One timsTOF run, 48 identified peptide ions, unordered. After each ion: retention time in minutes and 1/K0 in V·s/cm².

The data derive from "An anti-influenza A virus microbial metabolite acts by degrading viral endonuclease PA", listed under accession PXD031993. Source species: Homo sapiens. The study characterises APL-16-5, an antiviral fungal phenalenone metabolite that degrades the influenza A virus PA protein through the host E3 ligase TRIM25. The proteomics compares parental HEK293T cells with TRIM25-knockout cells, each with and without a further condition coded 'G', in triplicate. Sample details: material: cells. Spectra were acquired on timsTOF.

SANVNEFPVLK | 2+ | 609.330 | 46.6 min | 0.922
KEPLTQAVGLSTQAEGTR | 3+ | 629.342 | 32.7 min | 0.883
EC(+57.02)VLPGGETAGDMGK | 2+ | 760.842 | 32.5 min | 1.029
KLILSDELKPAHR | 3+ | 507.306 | 24.2 min | 0.841
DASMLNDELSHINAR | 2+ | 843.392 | 49.1 min | 1.074
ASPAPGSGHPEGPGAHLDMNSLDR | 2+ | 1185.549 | 30.7 min | 1.266
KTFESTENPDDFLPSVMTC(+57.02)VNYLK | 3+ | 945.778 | 79.0 min | 1.012
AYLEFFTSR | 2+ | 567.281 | 62.7 min | 0.895
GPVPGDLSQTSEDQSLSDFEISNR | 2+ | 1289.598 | 60.3 min | 1.319
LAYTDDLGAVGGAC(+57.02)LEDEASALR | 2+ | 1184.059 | 70.0 min | 1.270
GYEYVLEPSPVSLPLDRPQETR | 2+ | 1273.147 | 66.8 min | 1.334
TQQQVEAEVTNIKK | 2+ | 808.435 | 22.0 min | 1.077
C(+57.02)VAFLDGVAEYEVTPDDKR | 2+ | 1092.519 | 60.8 min | 1.326
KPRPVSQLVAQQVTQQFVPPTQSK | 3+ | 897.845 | 48.4 min | 1.022
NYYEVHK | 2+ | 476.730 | 9.5 min | 0.814
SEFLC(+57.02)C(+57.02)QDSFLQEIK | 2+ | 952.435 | 69.6 min | 1.153
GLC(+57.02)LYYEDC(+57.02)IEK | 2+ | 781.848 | 52.7 min | 1.040
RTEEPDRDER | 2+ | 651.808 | 6.4 min | 0.965
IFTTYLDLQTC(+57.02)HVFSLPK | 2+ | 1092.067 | 77.6 min | 1.337
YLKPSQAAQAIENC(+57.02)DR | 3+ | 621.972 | 32.6 min | 0.849
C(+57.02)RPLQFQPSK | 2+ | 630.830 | 19.2 min | 0.948
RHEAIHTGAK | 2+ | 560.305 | 2.3 min | 0.862
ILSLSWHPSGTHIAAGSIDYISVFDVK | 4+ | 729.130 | 79.4 min | 0.885
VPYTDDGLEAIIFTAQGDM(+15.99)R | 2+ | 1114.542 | 80.1 min | 1.241
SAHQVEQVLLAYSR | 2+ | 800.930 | 48.8 min | 1.052
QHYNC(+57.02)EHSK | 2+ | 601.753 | 2.1 min | 0.900
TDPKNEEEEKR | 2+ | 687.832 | 6.4 min | 0.964
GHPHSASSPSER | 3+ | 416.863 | 3.2 min | 0.787
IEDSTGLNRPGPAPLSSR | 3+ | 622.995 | 27.6 min | 0.847
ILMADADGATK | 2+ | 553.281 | 24.5 min | 0.875
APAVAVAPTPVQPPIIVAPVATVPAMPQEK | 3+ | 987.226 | 81.7 min | 1.234
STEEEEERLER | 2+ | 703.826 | 10.2 min | 0.984
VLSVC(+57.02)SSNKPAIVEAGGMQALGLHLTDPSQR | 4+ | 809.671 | 64.6 min | 1.033
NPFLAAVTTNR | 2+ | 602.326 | 47.4 min | 0.925
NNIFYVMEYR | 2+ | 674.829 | 65.1 min | 0.970
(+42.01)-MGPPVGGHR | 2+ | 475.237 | 9.4 min | 0.820
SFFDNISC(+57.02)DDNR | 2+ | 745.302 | 46.5 min | 1.011
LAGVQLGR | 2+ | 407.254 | 26.8 min | 0.773
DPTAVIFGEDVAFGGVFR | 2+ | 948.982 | 87.9 min | 1.150
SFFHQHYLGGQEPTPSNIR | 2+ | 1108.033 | 36.5 min | 1.232
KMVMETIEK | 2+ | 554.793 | 19.4 min | 0.889
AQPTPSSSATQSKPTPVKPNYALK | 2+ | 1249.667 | 21.4 min | 1.308
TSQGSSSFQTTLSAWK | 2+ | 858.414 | 51.7 min | 1.101
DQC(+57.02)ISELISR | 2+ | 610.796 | 45.5 min | 0.937
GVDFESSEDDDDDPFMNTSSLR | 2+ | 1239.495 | 62.9 min | 1.274
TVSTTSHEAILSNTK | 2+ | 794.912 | 16.4 min | 1.073
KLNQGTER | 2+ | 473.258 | 4.6 min | 0.802
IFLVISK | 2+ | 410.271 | 52.5 min | 0.775